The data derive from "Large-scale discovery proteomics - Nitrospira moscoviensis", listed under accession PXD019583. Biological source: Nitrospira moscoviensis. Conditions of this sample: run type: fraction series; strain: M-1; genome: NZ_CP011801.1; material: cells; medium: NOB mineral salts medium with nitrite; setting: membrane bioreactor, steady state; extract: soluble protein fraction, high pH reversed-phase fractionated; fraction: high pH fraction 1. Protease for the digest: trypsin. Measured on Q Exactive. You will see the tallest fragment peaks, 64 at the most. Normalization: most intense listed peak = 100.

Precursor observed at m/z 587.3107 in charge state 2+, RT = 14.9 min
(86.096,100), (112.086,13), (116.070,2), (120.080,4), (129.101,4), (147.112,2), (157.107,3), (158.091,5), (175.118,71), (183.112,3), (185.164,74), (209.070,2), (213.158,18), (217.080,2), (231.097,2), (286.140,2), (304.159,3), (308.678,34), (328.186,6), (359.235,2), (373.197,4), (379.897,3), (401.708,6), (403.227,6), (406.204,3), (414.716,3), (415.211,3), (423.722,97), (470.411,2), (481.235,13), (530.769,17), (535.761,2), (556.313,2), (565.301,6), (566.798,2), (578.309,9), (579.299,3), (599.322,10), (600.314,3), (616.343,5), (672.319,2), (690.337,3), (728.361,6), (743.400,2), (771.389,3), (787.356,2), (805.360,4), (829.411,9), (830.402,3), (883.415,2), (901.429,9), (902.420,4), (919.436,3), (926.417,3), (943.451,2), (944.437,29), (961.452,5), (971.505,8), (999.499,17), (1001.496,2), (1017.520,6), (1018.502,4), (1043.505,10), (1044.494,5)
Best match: IVDTEGRVER (confidence 99%)
Modified residues: none; Molecular formula: C48H84N16O18; Mass error: -6.9 ppm; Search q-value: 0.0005; Protein's organism: Nitrospira moscoviensis; Precursor neutral mass: 1172.607 Da; Residues the ladder does not order: G6-R7
Peak assignments:
* 86.096 = L/I immonium
* 112.086 = R-NH3 immonium
* 157.107 = y1-H2O
* 158.091 = y1-NH3
* 175.118 = y1
* 185.164 = a2
* 213.158 = b2
* 217.080 = int DT
* 231.097 = int TE
* 304.159 = y2
* 308.678 = y5++
* 328.186 = b3
* 373.197 = y6++
* 403.227 = y3
* 414.716 = y7-H2O++
* 415.211 = y7-NH3++
* 423.722 = y7++
* 481.235 = y8++
* 530.769 = y9++
* 578.309 = precursor-H2O++
* 599.322 = y5-NH3
* 616.343 = y5
* 728.361 = y6-NH3
* 743.400 = a7
* 771.389 = b7
* 829.411 = y7-NH3
* 943.451 = y8-H2O
* 944.437 = y8-NH3
* 961.452 = y8
* 971.505 = a9
* 999.499 = b9
* 1043.505 = y9-NH3